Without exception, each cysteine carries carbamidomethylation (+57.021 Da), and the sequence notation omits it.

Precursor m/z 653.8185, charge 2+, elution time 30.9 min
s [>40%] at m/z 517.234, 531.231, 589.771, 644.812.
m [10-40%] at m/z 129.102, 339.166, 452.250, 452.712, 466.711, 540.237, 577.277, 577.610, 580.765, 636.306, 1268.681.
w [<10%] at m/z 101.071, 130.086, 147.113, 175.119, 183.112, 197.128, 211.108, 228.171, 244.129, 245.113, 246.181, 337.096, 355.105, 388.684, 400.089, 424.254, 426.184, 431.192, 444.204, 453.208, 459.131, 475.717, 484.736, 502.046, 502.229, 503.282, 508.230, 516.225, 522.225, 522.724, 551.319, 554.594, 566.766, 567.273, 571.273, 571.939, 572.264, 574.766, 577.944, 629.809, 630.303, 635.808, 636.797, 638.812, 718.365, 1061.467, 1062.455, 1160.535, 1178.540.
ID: none found
Neutral mass: 1305.622 Da

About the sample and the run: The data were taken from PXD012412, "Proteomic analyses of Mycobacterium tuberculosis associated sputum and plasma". Species in the dataset: Mycobacterium tuberculosis and Homo sapiens. Recorded for this sample: material: blood plasma; extract: FASP tryptic digest. Digest: trypsin. The instrument in this experiment was Q Exactive; ions were fragmented by HCD.